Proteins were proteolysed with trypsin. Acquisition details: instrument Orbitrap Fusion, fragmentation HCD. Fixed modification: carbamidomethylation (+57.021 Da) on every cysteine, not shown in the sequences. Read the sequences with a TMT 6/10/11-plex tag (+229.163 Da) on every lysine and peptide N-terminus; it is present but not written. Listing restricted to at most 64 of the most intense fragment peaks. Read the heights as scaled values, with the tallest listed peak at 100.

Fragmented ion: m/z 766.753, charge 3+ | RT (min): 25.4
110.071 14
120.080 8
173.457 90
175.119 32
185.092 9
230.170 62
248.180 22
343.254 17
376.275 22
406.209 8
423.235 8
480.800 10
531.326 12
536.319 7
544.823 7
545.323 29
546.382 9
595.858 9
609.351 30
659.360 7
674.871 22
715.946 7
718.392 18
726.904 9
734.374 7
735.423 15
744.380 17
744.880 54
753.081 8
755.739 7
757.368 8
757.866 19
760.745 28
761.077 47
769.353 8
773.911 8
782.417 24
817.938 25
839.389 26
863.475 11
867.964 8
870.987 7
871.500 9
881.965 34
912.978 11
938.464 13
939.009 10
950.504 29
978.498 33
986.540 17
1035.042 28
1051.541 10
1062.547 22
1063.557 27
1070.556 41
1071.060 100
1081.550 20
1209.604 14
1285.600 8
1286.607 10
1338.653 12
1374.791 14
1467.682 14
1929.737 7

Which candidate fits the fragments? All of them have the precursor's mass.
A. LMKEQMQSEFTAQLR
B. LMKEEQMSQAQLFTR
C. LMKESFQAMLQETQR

The peptide is LMKEEQMSQAQLFTR (B).

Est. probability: 99%
Ions assigned:
120.080	Imm-F
175.119	y1
230.170	cleaved tag
343.254	b1
406.209	y3-NH3
423.235	y3
480.800	b4++
536.319	y4
545.323	b5++
609.351	b6++
674.871	b7++
718.392	b8++
735.423	y6
760.745	p-H2O+++
761.077	p-NH3+++
773.911	b9-NH3++
782.417	b9++
817.938	b10++
863.475	y7
881.965	b11++
912.978	y13++
950.504	y8
978.498	y14++
1081.550	y9
1209.604	y10
1338.653	y11
1467.682	y12